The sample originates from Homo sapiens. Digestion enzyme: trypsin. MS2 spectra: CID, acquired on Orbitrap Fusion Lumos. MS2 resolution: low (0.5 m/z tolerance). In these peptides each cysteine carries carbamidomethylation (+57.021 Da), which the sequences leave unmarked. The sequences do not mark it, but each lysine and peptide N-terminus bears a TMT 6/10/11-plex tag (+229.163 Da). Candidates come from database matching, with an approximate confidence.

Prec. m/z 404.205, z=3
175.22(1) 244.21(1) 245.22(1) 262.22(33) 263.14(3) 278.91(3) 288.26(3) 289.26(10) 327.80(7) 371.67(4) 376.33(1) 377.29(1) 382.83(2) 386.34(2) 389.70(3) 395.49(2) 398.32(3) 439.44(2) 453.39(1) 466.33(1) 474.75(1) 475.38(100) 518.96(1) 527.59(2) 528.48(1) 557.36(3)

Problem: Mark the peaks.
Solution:
m/z 262.22: y2
m/z 475.38: b6^2
m/z 289.26: y5-18^2

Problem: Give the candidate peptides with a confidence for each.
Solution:
  RETSMDSR: 98%

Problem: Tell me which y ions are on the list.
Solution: y2.

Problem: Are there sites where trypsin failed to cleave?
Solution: 1 missed, following R1.

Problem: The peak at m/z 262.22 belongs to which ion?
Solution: The ion at m/z 262.22 is y2, corresponding to the last 2 residues (SR), charge 1+.

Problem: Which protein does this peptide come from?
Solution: PC4 and SFRS1-interacting protein (PSIP1, O75475), residues 344 to 351.